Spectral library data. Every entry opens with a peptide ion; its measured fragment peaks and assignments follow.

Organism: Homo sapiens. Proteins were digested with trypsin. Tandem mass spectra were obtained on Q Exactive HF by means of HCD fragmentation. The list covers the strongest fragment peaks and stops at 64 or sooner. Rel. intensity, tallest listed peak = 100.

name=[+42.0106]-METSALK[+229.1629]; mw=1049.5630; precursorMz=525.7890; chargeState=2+
ProductMz	RA	ion
795.3993	4.28
748.4769	9.65	y5
682.3240	8.89
666.3582	3.74
654.3301	7.70
647.4288	32.20	y4
560.3970	37.60	y3
553.2732	6.19
519.2614	11.57
491.2659	3.07
489.3597	76.32	y2
488.3564	2.62
480.2675	4.66
473.1699	4.36	b4-H2O
455.1594	15.78
432.2292	9.17
404.1486	3.65	b3
386.2607	2.57
386.1379	9.06	b3-H2O
384.2959	3.00
376.2755	100.00	y1
375.2722	4.42
359.2490	4.05	y1-NH3
353.1449	3.51
331.2539	3.53
321.1551	2.85
307.1399	2.48
303.1008	23.35	b2
300.1188	5.46
282.1083	13.11
264.0978	14.14
256.0927	2.70
254.1134	5.83
248.1809	3.04
242.1133	5.91
238.0820	2.79
230.1765	6.92
230.1703	40.95	whole tag
213.0869	18.68
208.1592	7.64
203.1026	5.14
197.1285	2.91
195.0764	20.97
186.1529	3.41
185.1275	2.76	int(AL)
185.0921	15.03
185.0558	3.87
175.1190	8.22
174.0583	54.94	b1
173.1496	4.20
171.0764	20.70
167.0815	13.12
161.0921	3.71
159.0764	3.90	int(SA)
158.0925	4.87
158.0811	3.18
157.1335	2.47	int(AL-CO)
146.0634	42.48	a1
143.0815	2.96
140.0706	7.60
136.0757	23.02
120.0809	3.81
119.0494	3.18
116.0709	3.40
//
Confidence: confident

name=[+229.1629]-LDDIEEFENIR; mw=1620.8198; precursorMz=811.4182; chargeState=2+
ProductMz	RA	ion
1468.7100	23.36
1467.7065	9.56
1464.7004	10.22
1221.5950	7.34
1165.5533	13.43	y9 13C
1164.5553	10.80	y9
1050.5280	22.97	y8 13C
1049.5236	19.41	y8
945.4817	31.36	b6 13C
944.4776	31.29	b6
916.4836	9.30	a6
815.4351	27.36	b5
807.4001	10.38	y6
804.3633	11.61
787.4421	7.17	a5
775.3662	10.32
686.3923	23.36	b4
678.3578	14.94	y5
573.3093	59.08	b3
473.3283	30.54
458.2807	28.42	b2
402.2453	26.82	y3
385.2199	11.39	y3-NH3
384.2964	25.58
383.1922	8.74
376.2750	23.96
372.1761	7.25	int(IEE)
343.2527	12.22	b1
315.2592	10.96	a1
288.2029	15.96	y2
288.1189	12.42
277.1180	9.79
274.0918	16.17
259.0924	15.18
249.1231	9.12
244.0927	11.76
243.1338	9.94
230.1765	36.94
230.1701	100.00	whole tag
229.1181	10.32
228.1340	7.01
226.0822	8.97
217.0818	10.99
213.0867	15.05
201.1232	13.89
200.1392	19.64
190.0531	7.95
186.1529	12.25
185.1273	8.61
184.0967	8.97
175.1189	55.67	y1
173.1495	10.71
167.0816	6.82
167.0339	11.63
158.0924	16.68	y1-NH3
156.1130	8.21
155.0813	7.67
136.0756	20.34
121.0285	11.47
120.0809	67.34	imm(F)
116.0708	12.18
115.0868	9.15
112.0872	8.74	imm(R-NH3)
110.0715	12.80
//
Confidence: confident

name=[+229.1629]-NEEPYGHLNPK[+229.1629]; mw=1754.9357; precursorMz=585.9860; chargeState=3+
ProductMz	RA	ion
1016.5477	3.13
1012.5447	6.02
919.4356	46.67	b6
891.4404	4.18	a6
862.4141	17.63	b5
834.4191	13.00	a5
713.4289	7.23
701.4106	2.74
700.4551	7.91	y4
699.3511	10.20	b4
626.3975	5.86
602.2983	52.90	b3
598.3393	3.35
574.3034	10.10	a3
570.3817	4.95
570.3439	3.32	y3-NH3
558.3460	4.62
528.7509	4.47	b7++
514.7537	6.98
513.3600	4.64
498.3387	3.92
488.2554	6.58
487.2773	2.72
473.3283	60.54	y2
473.2556	28.63	b2
471.3266	4.37
471.3136	19.83
459.2825	3.14
445.2603	9.23	a2
443.3176	10.14
427.2090	2.98
414.2909	4.30
384.2964	7.53
382.2259	3.41
376.2755	35.38	y1
358.2287	17.62
345.1959	5.70
344.2129	7.93	b1
330.2318	4.03
312.1552	8.80
301.2068	6.23
273.2119	3.50
251.1502	3.19	int(HL)
242.1485	10.25
230.1765	20.42
230.1701	46.12	whole tag
223.1553	3.55	int(HL-CO)
213.0870	4.40
208.2284	4.61
195.0877	5.63	int(GH)
188.1659	2.91
188.1598	3.06
185.1272	8.49
185.0921	3.08
183.1128	15.15
176.1659	4.20
175.1189	8.06
173.1496	3.17
167.1037	2.92
167.0928	13.54	int(GH-CO)
155.1179	4.30
136.0757	7.61	imm(Y)
120.0809	7.43
110.0716	100.00	imm(H)
//
Confidence: confident

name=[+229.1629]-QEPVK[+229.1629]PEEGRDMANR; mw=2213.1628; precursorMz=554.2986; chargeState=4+
ProductMz	RA	ion
1157.4996	16.78	y10-NH3
1114.4935	8.50
1060.4471	4.48	y9-NH3
1000.4158	4.79
943.9661	4.50
931.4030	7.09	y8-NH3
883.5242	8.06
864.4563	5.54	y13++
802.3627	8.48	y7-NH3
786.8968	6.30
786.3934	5.55
757.8821	6.13	y11-NH3++
700.4183	12.71
698.3972	4.60	b8++
686.3525	19.35
683.3934	14.36	b4
681.3484	8.00
680.6753	7.45
655.3975	11.46	a4
633.8759	10.05	b7++
633.3452	4.53
619.8784	7.39
606.2664	19.40	y5
587.7672	10.85	y10++
584.3241	7.79	b3
576.6406	15.73	y13+++
575.3184	6.71	b11+++
520.8286	39.45	b5++
506.8312	11.11
491.2394	43.29	y4
487.2711	64.60	b2
485.3287	4.47
474.7193	14.76	y8++
474.2129	6.38	y4-NH3
459.2760	17.75	a2
410.1981	35.82	y7++
386.2600	8.99
373.1732	5.13	y6-NH3++
360.1987	10.99	y3
358.2284	37.84	b1
356.1449	4.89	int(PEE)
330.2336	19.26	a1
313.2434	6.64
289.1615	4.47	y2
272.1352	7.56	y2-NH3
255.1087	5.20
230.1701	100.00	whole tag
227.1024	9.66	int(EP)
208.7349	12.47
201.1000	4.91
199.1076	11.61	int(EP-CO)
197.1032	4.66
188.1596	6.96
186.1529	5.74
176.1596	6.21
175.1190	46.80	y1
173.1496	5.09
173.0831	5.50
171.0763	8.53
169.1335	8.75
158.0924	9.64	y1-NH3
116.0709	6.32
115.0868	7.75
112.0872	13.62	imm(R-NH3)
//
Confidence: confident